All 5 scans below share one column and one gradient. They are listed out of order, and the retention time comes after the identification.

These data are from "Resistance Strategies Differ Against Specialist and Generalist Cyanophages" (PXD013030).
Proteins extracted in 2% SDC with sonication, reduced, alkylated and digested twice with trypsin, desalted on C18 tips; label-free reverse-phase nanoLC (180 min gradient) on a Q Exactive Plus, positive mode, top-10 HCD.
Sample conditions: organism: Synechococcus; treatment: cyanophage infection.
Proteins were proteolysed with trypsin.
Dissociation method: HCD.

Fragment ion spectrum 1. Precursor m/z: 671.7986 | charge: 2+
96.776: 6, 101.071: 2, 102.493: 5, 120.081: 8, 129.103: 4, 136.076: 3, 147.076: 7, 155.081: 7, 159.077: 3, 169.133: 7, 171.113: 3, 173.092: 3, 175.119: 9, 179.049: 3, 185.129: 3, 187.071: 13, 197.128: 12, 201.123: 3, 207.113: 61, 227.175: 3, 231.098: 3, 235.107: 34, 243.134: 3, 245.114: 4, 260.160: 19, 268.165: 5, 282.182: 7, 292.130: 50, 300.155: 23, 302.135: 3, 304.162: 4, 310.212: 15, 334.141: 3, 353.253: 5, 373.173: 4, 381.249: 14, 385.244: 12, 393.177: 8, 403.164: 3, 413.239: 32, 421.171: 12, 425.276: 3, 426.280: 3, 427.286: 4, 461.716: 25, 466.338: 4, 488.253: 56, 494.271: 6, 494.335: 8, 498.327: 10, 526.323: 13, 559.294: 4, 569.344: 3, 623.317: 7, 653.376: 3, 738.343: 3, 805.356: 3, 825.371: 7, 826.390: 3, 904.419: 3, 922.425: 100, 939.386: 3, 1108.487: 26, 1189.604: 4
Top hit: SFGEPSDEGYVR, 0.99
Ions assigned: 120.081 = immonium F | 136.076 = immonium Y | 159.077 = int(GE-CO) | 175.119 = y1 | 187.071 = int(GE) | 207.113 = a2 | 235.107 = b2 | 292.130 = b3 | 334.141 = int(FGE) | 393.177 = a4 | 403.164 = b4-H2O | 421.171 = b4 | 461.716 = y8++ | 494.271 = y4 | 623.317 = y5 | 738.343 = y6 | 825.371 = y7 | 904.419 = y8-H2O | 922.425 = y8 | 1108.487 = y10
RT: 106.5 min

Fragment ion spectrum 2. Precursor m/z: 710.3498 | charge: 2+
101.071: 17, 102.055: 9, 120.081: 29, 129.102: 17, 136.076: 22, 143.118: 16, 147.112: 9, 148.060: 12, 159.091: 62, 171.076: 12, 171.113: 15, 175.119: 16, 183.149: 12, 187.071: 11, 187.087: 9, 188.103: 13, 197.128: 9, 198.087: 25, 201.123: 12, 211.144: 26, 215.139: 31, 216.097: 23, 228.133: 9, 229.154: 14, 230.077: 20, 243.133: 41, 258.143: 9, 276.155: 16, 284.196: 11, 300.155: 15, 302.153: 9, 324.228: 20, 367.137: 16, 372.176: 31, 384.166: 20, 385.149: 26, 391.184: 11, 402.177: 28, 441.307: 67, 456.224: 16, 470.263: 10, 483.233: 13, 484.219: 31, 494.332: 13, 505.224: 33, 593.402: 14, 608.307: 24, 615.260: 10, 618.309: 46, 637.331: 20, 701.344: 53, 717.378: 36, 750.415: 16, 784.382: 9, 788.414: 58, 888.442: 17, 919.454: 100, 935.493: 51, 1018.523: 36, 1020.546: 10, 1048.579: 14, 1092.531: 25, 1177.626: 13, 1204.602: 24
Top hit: QSWVMAVINDEK, 0.99
Ions assigned: 101.071 = a1 | 102.055 = immonium E | 129.102 = y1-H2O | 143.118 = int(AV-CO) | 147.112 = y1 | 159.091 = immonium W | 171.113 = int(AV) | 188.103 = a2 | 198.087 = b2-H2O | 216.097 = b2 | 228.133 = int(IN) | 230.077 = int(ND) | 258.143 = y2-H2O | 276.155 = y2 | 284.196 = int(AVI) | 302.153 = int(VMA) | 384.166 = b3-H2O | 385.149 = b3-NH3 | 391.184 = y3 | 402.177 = b3 | 483.233 = b4-H2O | 484.219 = b4-NH3 | 505.224 = y4 | 615.260 = b5-NH3 | 618.309 = y5 | 701.344 = precursor-H2O++ | 717.378 = y6 | 784.382 = b7-H2O | 788.414 = y7 | 919.454 = y8 | 1018.523 = y9 | 1204.602 = y10
RT: 185.1 min

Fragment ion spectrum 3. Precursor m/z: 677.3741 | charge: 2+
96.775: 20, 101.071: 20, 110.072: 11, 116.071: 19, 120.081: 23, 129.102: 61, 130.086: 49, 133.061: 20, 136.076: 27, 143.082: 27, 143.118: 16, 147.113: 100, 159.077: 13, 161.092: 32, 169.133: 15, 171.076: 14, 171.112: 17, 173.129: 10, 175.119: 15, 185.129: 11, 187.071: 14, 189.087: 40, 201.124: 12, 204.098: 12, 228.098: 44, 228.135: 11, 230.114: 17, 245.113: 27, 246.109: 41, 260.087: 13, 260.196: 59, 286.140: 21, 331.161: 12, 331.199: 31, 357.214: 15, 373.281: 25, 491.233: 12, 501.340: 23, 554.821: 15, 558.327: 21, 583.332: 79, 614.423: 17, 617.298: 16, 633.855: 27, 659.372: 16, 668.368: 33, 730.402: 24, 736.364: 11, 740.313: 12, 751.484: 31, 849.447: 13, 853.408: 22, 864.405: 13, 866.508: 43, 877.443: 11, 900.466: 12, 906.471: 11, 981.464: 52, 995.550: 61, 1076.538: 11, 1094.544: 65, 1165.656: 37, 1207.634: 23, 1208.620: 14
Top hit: STGLEDHLQIIK, 0.99
Ions assigned: 101.071 = immonium Q | 110.072 = immonium H | 129.102 = y1-H2O | 130.086 = y1-NH3 | 143.118 = int(GL-CO) | 147.113 = y1 | 159.077 = int(TG) | 161.092 = a2 | 171.076 = b2-H2O | 171.112 = int(GL) | 189.087 = b2 | 228.098 = b3-H2O | 246.109 = b3 | 260.196 = y2 | 373.281 = y3 | 491.233 = b9++ | 501.340 = y4 | 554.821 = y9++ | 583.332 = y10++ | 614.423 = y5 | 633.855 = y11++ | 668.368 = precursor-H2O++ | 740.313 = b7 | 751.484 = y6 | 853.408 = b8 | 866.508 = y7 | 981.464 = b9 | 995.550 = y8 | 1076.538 = b10-H2O | 1094.544 = b10 | 1165.656 = y10 | 1207.634 = b11
RT: 125.3 min

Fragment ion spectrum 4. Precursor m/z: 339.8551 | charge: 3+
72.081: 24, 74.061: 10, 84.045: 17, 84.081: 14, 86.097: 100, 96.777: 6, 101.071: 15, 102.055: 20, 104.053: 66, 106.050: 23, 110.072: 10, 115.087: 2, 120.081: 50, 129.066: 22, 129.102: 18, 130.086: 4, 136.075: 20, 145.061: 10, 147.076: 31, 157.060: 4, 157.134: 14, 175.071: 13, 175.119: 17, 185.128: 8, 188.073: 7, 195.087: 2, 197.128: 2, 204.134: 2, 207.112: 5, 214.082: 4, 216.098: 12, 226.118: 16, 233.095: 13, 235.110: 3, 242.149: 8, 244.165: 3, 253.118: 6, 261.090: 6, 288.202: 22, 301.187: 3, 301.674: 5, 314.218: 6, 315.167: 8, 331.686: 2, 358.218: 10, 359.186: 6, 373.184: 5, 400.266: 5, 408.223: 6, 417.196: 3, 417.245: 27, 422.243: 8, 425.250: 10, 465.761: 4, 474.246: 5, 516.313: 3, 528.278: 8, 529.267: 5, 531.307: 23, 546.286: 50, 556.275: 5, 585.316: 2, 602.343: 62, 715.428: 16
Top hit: SSGAIAMRPK, 0.99
Ions assigned: 74.061 = y1++ | 84.081 = immonium K-NH3 | 86.097 = immonium L/I | 101.071 = int(GA-CO) | 104.053 = immonium M | 129.066 = int(GA) | 129.102 = y1-H2O | 130.086 = y1-NH3 | 145.061 = int(SG) | 147.076 = a2 | 157.060 = b2-H2O | 157.134 = int(AI-CO) | 175.071 = b2 | 185.128 = int(AI) | 214.082 = b3-H2O | 216.098 = int(SGA) | 242.149 = int(GAI) | 244.165 = y2 | 301.674 = y5++ | 358.218 = y6++ | 359.186 = int(AMR) | 400.266 = y3 | 422.243 = y8++ | 465.761 = y9++ | 531.307 = y4 | 585.316 = y5-NH3 | 602.343 = y5 | 715.428 = y6
RT: 52.5 min

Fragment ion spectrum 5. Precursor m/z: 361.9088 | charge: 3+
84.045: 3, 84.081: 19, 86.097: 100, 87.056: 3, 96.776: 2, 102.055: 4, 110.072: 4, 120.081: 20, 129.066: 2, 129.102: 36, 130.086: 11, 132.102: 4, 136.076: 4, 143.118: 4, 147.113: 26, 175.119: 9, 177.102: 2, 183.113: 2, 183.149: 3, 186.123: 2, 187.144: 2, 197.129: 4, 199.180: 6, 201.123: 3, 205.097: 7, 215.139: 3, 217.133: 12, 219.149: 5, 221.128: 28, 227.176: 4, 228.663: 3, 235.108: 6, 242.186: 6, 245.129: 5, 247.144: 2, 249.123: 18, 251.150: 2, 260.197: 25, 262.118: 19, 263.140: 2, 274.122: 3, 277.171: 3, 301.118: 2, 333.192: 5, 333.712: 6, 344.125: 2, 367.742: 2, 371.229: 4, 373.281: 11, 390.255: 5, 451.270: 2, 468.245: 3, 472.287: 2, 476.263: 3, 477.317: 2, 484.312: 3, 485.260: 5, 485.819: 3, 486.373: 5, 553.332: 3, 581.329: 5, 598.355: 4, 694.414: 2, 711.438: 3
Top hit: LKELNLILK, 0.99
Ions assigned: 84.045 = immonium E-H2O | 84.081 = immonium K-NH3 | 86.097 = immonium L/I | 87.056 = immonium N | 102.055 = immonium E | 129.102 = y1-H2O | 130.086 = y1-NH3 | 147.113 = y1 | 187.144 = y3++ | 199.180 = int(LI-CO) | 227.176 = int(LI) | 242.186 = b2 | 260.197 = y2 | 371.229 = b3 | 373.281 = y3 | 484.312 = b4 | 485.819 = y8++ | 581.329 = b5-NH3 | 598.355 = b5 | 694.414 = b6-NH3 | 711.438 = b6
RT: 137.0 min